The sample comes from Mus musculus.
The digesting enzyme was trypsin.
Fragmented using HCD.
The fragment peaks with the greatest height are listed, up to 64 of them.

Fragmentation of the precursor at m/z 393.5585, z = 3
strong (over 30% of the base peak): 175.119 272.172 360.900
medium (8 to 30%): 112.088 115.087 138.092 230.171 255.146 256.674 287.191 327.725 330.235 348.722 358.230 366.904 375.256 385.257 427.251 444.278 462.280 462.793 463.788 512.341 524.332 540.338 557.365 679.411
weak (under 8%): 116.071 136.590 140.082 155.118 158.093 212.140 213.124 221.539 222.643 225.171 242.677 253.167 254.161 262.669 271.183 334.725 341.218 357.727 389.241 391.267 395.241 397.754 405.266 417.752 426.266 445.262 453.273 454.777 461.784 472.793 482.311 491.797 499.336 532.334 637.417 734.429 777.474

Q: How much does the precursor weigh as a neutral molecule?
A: 1177.654 Da, calculated as (m/z − 1.00728) × 3.

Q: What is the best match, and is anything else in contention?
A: (tmt)-GAS(ph)IRIPR
Reliability: almost certain, 99%

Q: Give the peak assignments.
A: 112.088 imm R-NH3; 136.590 y2++; 158.093 y1-NH3+; 175.119 y1+; 230.171 whole tag; 254.161 y2-H2O+; 255.146 y2-NH3+; 262.669 y4-NH3++; 271.183 y4++; 272.172 y2+; 287.191 b1+; 327.725 y5++; 330.235 a2+; 348.722 b5-H3PO4++; 358.230 b2+; 360.900 p-H3PO4+++; 385.257 y3+; 397.754 y7-H3PO4++; 405.266 b6-H3PO4++; 427.251 b3-H3PO4+; 524.332 y4-NH3+; 540.338 b4-H3PO4+; 637.417 y5-NH3+

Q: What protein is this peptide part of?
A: Glutamine synthetase (Glul, P15105), residues 320 to 327.